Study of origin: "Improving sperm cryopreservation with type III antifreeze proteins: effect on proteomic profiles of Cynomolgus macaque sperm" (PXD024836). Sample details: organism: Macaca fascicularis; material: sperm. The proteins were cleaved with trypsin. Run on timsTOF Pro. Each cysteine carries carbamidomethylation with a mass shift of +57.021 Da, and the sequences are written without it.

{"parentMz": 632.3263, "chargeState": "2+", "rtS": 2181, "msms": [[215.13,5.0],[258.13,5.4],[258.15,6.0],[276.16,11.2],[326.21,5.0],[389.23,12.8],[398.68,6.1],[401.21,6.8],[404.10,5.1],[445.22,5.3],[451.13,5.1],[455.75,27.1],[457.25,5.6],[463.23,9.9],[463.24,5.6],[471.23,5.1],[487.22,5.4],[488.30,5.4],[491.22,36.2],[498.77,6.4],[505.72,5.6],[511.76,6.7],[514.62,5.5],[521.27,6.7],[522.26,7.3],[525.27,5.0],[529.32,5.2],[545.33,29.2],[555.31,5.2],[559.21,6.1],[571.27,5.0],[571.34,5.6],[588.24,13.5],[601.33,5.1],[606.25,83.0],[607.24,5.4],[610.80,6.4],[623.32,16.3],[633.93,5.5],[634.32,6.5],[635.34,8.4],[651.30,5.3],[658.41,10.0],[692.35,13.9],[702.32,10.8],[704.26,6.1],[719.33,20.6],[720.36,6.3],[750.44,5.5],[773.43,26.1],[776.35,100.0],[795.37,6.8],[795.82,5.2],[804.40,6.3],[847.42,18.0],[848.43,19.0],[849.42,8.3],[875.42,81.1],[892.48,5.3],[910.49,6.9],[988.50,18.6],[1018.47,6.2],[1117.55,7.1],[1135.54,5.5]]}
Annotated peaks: {"258.15": "y_2-18", "276.16": "y_2", "389.23": "y_3", "455.75": "y_8^2", "488.30": "y_4", "491.22": "b_4", "588.24": "b_5-18", "606.25": "b_5", "623.32": "p-18^2", "658.41": "y_6", "719.33": "b_6", "773.43": "y_7", "776.35": "b_7", "847.42": "a_8", "848.43": "a_8 13C", "875.42": "b_8", "892.48": "y_8-18", "910.49": "y_8", "988.50": "b_9"}
Proposed peptide: [-17.0265]-QLEHDIGVIEK 0.99
Calculated monoisotopic mass: 1262.6507 Da | Mass error: -10.0 ppm | Bonds covered: 7 of 10 | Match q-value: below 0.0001 | Neutral mass: 1262.638 Da